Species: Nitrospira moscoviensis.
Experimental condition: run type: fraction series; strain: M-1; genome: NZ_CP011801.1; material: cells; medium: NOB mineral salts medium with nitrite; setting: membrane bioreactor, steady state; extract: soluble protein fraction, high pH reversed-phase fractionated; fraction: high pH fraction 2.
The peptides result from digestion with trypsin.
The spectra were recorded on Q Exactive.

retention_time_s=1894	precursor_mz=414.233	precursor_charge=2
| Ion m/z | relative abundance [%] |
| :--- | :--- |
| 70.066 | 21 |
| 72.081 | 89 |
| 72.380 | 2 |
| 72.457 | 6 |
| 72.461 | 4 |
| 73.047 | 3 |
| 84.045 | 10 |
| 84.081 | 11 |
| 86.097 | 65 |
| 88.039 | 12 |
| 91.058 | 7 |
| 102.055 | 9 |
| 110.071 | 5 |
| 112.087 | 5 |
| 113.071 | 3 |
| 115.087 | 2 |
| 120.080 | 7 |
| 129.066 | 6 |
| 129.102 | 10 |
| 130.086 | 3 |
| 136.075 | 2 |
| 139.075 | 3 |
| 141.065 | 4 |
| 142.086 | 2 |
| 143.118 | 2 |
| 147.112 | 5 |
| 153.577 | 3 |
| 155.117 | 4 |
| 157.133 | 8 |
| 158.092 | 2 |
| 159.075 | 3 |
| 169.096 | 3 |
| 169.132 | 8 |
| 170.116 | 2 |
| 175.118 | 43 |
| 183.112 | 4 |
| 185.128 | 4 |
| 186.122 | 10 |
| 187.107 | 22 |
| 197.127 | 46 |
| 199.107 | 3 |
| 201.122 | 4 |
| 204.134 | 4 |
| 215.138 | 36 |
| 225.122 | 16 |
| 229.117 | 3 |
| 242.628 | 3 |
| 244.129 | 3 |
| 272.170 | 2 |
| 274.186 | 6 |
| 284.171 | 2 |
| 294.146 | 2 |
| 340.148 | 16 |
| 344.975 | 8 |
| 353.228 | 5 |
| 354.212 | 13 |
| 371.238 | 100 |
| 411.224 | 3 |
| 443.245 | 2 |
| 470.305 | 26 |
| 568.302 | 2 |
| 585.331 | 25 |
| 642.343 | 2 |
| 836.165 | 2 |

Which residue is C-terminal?
R = arginine.

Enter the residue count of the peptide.
Residue count: 7.

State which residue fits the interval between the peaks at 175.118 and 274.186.
The residue matching the gap of 99.068 is valine (V), residue mass 99.068.

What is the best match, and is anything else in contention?
ELDVPVR [0.99]

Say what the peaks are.
175.118: y1, 274.186: y2, 371.238: y3, 470.305: y4, 585.331: y5, 158.092: y1-NH3, 353.228: y3-H2O, 354.212: y3-NH3, 568.302: y5-NH3, 225.122: b2-H2O, 340.148: b3-H2O, 102.055: a1, 215.138: a2, 169.132: int(VP-CO), 197.127: int(VP), 201.122: int(LD-CO), 229.117: int(LD), 411.224: int(DVPV), 70.066: immonium P, 72.081: immonium V, 84.045: immonium E-H2O, 86.097: immonium L/I, 88.039: immonium D, 112.087: immonium R-NH3

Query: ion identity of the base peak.
That peak, m/z 371.238, is y3: the last 3 residues (PVR), charge 1+.